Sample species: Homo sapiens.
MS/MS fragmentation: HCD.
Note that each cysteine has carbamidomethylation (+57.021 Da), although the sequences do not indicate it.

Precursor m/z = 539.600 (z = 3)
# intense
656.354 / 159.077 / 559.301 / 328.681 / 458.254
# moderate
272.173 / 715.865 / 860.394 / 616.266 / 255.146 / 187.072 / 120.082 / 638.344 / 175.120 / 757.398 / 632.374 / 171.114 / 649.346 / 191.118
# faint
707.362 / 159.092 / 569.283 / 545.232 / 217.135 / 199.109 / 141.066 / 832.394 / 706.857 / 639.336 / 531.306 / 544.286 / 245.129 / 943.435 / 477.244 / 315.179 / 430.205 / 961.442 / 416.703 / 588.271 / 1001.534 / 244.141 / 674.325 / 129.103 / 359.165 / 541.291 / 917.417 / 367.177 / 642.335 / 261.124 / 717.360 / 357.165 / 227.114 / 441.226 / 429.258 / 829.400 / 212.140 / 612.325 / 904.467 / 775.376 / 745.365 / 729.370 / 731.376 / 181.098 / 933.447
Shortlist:
1) DADSRAPFTPTWPR (secure, 99%)
Mods: none
Chemical formula: C72H105N21O22
Matched intensity: 80%
Bond coverage: 10 of 13
Source protein: Cathepsin O (CTSO, P43234)
Precursor neutral mass: 1615.778 Da
Residues whose order the peaks leave open: D1-A2, D3-R5
Peak annotations: y1 175.120 | y2 272.173 | y3 458.254 | y4 559.301 | y5 656.354 | y5++ 328.681 | y6 757.398 | y7 904.467 | y12++ 715.865 | b2 187.072 | b5 545.232 | b6 616.266 | b7++ 357.165 | b8 860.394 | b9 961.442 | y2-NH3 255.146 | y3-NH3 441.226 | y4-H2O 541.291 | y5-H2O 638.344 | y11-H2O++ 649.346 | y12-H2O++ 706.857 | b9-H2O 943.435 | a2 159.077 | a8 832.394 | a9 933.447 | int TP-CO 171.114 | int TP-H2O 181.098 | int TP 199.109 | int PF-CO 217.135 | int SR 244.141 | int PF 245.129 | int SRA 315.179 | int ADSR 430.205 | imm F 120.082 | imm W 159.092 | y12-H2O++ 13C 707.362